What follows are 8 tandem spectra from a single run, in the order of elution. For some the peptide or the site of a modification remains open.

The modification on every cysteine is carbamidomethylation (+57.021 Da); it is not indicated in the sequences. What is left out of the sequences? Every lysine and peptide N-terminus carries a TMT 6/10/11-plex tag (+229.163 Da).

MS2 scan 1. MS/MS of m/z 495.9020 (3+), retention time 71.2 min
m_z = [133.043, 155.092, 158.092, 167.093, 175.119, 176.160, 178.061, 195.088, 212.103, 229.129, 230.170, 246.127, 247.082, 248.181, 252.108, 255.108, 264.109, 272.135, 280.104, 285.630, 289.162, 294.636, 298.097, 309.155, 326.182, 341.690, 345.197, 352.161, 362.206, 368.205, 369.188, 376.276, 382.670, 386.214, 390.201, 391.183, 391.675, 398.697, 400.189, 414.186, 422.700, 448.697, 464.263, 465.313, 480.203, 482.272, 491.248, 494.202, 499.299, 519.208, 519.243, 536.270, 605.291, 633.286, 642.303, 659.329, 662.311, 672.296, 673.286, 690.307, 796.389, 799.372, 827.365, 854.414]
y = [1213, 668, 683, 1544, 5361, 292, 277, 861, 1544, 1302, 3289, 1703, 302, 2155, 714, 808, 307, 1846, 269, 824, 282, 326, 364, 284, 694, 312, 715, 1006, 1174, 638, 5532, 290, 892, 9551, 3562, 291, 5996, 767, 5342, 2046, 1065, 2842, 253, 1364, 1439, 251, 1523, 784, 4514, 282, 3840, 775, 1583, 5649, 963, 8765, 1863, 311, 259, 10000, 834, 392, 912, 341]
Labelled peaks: 175.119 is y1+ +R | 289.162 is y2+ +N | 386.214 is y3+ +P | 499.299 is y4+ +I | 659.329 is y5+ +C | 796.389 is y6+ +H | 398.697 is y6++ | 390.201 is b1+ +C | 519.243 is b2+ +E | 633.286 is b3+ +N | 690.307 is b4+ +G | 827.365 is b5+ +H | 414.186 is b5++ | 494.202 is b6++ +C | 158.092 is y1-NH3+ | 272.135 is y2-NH3+ | 368.205 is y3-H2O+ | 369.188 is y3-NH3+ | 482.272 is y4-NH3+ | 642.303 is y5-NH3+ | 672.296 is b4-H2O+ | 673.286 is b4-NH3+ | 362.206 is a1+ | 491.248 is a2+ | 605.291 is a3+ | 662.311 is a4+ | 799.372 is a5+ | 167.093 is internal-GH-CO | 195.088 is internal-GH | 212.103 is internal-PN | 298.097 is internal-HC | 133.043 is imm. C(cam) | 230.170 is intact tag
Candidate sequences:
* CENGHCIPNR (confident)

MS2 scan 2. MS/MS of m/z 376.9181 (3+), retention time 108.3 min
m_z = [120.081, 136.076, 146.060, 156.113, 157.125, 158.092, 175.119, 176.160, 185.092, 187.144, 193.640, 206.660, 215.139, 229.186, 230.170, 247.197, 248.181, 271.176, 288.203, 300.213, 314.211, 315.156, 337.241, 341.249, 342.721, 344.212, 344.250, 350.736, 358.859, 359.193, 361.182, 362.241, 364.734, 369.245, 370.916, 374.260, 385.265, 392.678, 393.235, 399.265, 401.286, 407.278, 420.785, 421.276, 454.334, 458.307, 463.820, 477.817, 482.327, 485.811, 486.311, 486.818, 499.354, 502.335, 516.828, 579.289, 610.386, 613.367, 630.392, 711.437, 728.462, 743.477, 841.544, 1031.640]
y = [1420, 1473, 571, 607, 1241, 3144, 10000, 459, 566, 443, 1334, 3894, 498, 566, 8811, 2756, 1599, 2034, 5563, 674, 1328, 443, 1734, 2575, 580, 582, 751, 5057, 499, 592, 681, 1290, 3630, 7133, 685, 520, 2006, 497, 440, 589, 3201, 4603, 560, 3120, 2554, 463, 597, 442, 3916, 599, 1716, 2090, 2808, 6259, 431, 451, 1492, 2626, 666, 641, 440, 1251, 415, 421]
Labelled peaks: 175.119 is y1+ +R | 288.203 is y2+ +L | 401.286 is y3+ +L | 502.335 is y4+ +T | 630.392 is y5+ +Q | 743.477 is y6+ +L | 193.640 is b1++ +R | 499.354 is b2+ +L | 314.211 is b3++ +Q | 728.462 is b4+ +T | 364.734 is b4++ | 841.544 is b5+ +L | 421.276 is b5++ | 477.817 is b6++ +L | 158.092 is y1-NH3+ | 271.176 is y2-NH3+ | 613.367 is y5-NH3+ | 482.327 is b2-NH3+ | 610.386 is b3-NH3+ | 711.437 is b4-NH3+ | 370.916 is p-H2O+++ | 187.144 is internal-TL-CO | 215.139 is internal-TL | 230.170 is intact tag
Candidate sequences:
* RLQTLLR (leaning)
* RLQTILR (doubtful)

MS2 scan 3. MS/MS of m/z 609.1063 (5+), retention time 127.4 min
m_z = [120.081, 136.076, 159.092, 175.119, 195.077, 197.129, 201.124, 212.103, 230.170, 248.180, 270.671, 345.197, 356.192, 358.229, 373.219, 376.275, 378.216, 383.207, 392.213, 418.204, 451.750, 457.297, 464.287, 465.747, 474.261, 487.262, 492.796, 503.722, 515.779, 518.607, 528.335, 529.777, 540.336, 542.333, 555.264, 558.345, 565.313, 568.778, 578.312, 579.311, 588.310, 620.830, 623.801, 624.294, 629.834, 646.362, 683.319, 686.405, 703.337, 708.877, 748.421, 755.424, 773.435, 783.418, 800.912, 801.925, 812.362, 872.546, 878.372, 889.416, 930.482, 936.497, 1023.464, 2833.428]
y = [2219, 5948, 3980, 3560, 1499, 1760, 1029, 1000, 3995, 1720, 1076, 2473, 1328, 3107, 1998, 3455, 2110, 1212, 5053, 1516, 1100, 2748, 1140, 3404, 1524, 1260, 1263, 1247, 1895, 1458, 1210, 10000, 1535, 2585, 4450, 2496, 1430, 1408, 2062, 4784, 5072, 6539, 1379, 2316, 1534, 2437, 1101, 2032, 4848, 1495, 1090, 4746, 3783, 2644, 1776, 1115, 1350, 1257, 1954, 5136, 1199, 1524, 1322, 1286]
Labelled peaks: 175.119 is y1+ +R | 418.204 is y3+ +NE | 555.264 is y4+ +H | 683.319 is y5+ +Q | 812.362 is y6+ +E | 646.362 is b4+ | 783.418 is b5+ +H | 392.213 is b5++ | 930.482 is b6+ +F | 465.747 is b6++ | 529.777 is b7++ +Q | 579.311 is b8++ +V | 629.834 is b9++ +T | 800.912 is b12++ +LND | 1023.464 is y8-CH4SO+ | 383.207 is b5-H2O++ | 620.830 is b9-H2O++ | 755.424 is a5+ | 120.081 is imm. F | 230.170 is intact tag
Candidate sequences:
* EVTSHFQVTLNDIQLQM(+15.99)EQHNER (confident)
Probable co-eluting peptide: QVTQSYWDTNPTR/3 at m/z 608.97, with 373.219 is y3+ | 457.297 is b2+ | 487.262 is y4+ | 558.345 is b3+ | 588.310 is y5+ | 686.405 is b4+ | 703.337 is y6+ | 773.435 is b5+ | 889.416 is y7+ | 936.497 is b6+

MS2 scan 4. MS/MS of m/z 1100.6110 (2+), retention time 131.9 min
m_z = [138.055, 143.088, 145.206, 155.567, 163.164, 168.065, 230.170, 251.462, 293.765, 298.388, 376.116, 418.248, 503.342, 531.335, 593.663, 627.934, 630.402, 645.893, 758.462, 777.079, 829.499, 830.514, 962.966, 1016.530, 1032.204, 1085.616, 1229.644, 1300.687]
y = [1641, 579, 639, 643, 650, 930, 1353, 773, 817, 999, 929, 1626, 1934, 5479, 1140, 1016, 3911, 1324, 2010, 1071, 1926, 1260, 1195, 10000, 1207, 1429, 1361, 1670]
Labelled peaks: 1016.530 is y9+ | 1229.644 is y12+ +GGV | 1300.687 is y13+ +A | 418.248 is b2+ +TS | 531.335 is b3+ +I | 630.402 is b4+ +V | 758.462 is b5+ +Q | 829.499 is b6+ +A | 1085.616 is b10+ | 503.342 is a3+ | 230.170 is intact tag
Candidate sequences:
* TSIVQAAAGGVPGGGSNNGK (fairly confident)

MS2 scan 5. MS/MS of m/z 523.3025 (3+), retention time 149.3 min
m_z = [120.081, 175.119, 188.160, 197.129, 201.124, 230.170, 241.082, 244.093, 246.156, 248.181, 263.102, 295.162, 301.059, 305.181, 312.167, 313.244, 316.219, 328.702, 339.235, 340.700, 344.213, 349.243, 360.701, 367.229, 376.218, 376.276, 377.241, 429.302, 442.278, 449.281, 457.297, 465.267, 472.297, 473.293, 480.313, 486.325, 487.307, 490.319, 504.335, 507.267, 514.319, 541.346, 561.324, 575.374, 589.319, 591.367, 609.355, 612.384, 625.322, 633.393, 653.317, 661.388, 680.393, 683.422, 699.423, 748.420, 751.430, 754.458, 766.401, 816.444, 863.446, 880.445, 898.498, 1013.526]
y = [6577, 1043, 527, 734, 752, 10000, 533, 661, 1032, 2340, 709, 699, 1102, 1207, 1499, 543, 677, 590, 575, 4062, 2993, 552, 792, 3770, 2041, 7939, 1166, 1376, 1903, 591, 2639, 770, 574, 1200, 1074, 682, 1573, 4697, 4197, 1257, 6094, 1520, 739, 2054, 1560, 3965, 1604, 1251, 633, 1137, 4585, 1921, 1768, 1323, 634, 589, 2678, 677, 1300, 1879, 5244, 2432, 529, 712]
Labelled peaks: 376.276 is y1+ +K | 504.335 is y2+ +Q | 575.374 is y3+ +A | 377.241 is b1+ +F | 653.317 is b3+ +M(+15.99)E | 766.401 is b4+ +L | 880.445 is b5+ +N | 486.325 is y2-H2O+ | 487.307 is y2-NH3+ | 589.319 is b3-CH4SO+ | 816.444 is b5-CH4SO+ | 349.243 is a1+ | 625.322 is a3+ | 120.081 is imm. F | 230.170 is intact tag
Candidate sequences:
* FM(+15.99)ELNLAQK (confident)

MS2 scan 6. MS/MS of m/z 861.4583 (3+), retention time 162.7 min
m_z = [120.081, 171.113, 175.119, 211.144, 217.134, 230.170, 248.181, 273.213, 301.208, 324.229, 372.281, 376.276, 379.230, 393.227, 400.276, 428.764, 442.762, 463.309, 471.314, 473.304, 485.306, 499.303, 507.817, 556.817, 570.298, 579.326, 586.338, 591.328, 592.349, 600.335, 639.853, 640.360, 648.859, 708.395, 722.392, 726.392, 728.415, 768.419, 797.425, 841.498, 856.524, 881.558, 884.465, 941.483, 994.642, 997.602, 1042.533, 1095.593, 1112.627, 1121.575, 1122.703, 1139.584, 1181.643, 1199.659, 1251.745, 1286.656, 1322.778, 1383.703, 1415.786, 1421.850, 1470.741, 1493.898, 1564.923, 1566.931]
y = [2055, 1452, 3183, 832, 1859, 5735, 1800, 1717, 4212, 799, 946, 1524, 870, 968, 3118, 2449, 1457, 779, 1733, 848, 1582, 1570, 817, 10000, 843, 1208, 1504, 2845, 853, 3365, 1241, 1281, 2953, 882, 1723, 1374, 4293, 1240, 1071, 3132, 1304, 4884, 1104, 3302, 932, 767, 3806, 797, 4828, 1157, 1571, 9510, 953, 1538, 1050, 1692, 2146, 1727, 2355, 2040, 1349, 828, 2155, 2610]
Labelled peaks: 175.119 is y1+ +R | 579.326 is y5+ | 726.392 is y6+ +F | 797.425 is y7+ +A | 884.465 is y8+ +S | 941.483 is y9+ +G | 1042.533 is y10+ +T | 1139.584 is y11+ +P | 570.298 is y11++ | 1286.656 is y12+ +F | 1383.703 is y13+ +P | 1470.741 is y14+ +S | 473.304 is b2+ +SR | 393.227 is b5++ +PSQ | 442.762 is b6++ +V | 997.602 is b7+ +L | 499.303 is b7++ | 1112.627 is b8+ +D | 556.817 is b8++ | 1199.659 is b9+ +S | 600.335 is b9++ | 648.859 is b10++ +P | 722.392 is b11++ +F | 1121.575 is y11-H2O+ | 640.360 is b4-NH3+ | 768.419 is b5-NH3+ | 1095.593 is b8-NH3+ | 1181.643 is b9-H2O+ | 591.328 is b9-H2O++ | 639.853 is b10-H2O++ | 120.081 is imm. F | 230.170 is intact tag
Candidate sequences:
* SRPSQVLDSPFPTGSAFGFSLR (confident)
Probable co-eluting peptide: AVAEQIPLLVQGVR/2 at m/z 861.53, with 400.276 is b2+ | 471.314 is b3+ | 728.415 is b5+ | 841.498 is b6+ | 881.558 is y8+ | 994.642 is y9+ | 1122.703 is y10+ | 1251.745 is y11+ | 1322.778 is y12+ | 1421.850 is y13+

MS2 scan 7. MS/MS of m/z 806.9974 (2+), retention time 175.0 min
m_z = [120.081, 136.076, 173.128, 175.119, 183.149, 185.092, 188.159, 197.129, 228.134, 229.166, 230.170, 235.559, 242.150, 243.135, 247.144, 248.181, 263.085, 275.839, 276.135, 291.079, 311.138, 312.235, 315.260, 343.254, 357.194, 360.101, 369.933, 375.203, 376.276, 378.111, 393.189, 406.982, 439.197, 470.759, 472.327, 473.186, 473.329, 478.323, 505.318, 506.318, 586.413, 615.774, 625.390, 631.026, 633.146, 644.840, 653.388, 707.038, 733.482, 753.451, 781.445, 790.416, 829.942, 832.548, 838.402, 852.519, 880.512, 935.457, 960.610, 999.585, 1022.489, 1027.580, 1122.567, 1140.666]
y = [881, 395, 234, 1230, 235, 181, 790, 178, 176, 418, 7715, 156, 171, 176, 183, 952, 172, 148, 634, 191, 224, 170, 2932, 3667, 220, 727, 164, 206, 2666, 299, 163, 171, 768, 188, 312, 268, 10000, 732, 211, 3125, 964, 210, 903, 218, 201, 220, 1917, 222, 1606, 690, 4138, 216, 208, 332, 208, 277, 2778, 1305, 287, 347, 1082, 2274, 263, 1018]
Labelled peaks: 376.276 is y1+ +K | 473.329 is y2+ +P | 586.413 is y3+ +L | 733.482 is y4+ +F | 832.548 is y5+ +V | 960.610 is y6+ +Q | 343.254 is b1+ +I | 506.318 is b2+ +Y | 653.388 is b3+ +F | 781.445 is b4+ +Q | 880.512 is b5+ +V | 1027.580 is b6+ +F | 1140.666 is b7+ +L | 315.260 is a1+ | 478.323 is a2+ | 625.390 is a3+ | 753.451 is a4+ | 852.519 is a5+ | 999.585 is a6+ | 228.134 is internal-QV | 247.144 is internal-VF | 276.135 is internal-FQ | 311.138 is internal-YF | 375.203 is internal-FQV | 439.197 is internal-YFQ | 120.081 is imm. F | 136.076 is imm. Y | 230.170 is intact tag
Candidate sequences:
* IYFQVFLPK (confident)

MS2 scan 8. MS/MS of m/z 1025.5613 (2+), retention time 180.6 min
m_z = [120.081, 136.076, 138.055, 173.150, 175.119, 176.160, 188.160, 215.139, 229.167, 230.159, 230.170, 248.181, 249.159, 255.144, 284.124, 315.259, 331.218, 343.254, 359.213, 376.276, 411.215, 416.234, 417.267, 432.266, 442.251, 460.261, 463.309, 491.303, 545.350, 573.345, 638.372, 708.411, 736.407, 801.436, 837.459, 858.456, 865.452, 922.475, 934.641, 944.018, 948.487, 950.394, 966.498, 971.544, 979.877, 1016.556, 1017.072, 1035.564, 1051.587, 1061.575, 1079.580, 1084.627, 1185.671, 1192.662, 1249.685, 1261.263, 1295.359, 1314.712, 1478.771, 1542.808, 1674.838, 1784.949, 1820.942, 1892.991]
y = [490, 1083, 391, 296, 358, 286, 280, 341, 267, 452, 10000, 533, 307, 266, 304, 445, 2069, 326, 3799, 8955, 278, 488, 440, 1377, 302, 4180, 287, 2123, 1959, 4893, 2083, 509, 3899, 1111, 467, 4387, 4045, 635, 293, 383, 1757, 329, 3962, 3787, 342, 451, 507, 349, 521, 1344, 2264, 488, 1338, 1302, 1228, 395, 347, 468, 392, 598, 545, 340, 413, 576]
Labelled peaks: 376.276 is y1+ +K | 491.303 is y2+ +D | 638.372 is y3+ +F | 801.436 is y4+ +Y | 858.456 is y5+ +G | 971.544 is y6+ +I | 1084.627 is y7+ +I | 1185.671 is y8+ +T | 1314.712 is y9+ +E | 359.213 is b1+ +E | 460.261 is b2+ +T | 573.345 is b3+ +L | 736.407 is b4+ +Y | 865.452 is b5+ +E | 966.498 is b6+ +T | 1079.580 is b7+ +I | 1192.662 is b8+ +I | 1249.685 is b9+ +G | 1674.838 is b12+ +YFD | 837.459 is y12-H2O++ | 442.251 is b2-H2O+ | 948.487 is b6-H2O+ | 1061.575 is b7-H2O+ | 331.218 is a1+ | 432.266 is a2+ | 545.350 is a3+ | 708.411 is a4+ | 1051.587 is a7+ | 1016.556 is p-H2O++ | 215.139 is internal-TL | 120.081 is imm. F | 136.076 is imm. Y | 230.170 is intact tag
Candidate sequences:
* ETLYETIIGYFDK (confident)

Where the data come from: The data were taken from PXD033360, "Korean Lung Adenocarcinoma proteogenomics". Organism(s): Homo sapiens. Sample conditions: material: lung tissue; clinical group: never-smoker lung adenocarcinoma without EGFR or ALK alteration; extract: tryptic peptides, high-pH reversed-phase fraction, global proteome; fraction: 13. Enzymatic digestion was performed using trypsin. Instrument = Q Exactive; fragmentation = HCD.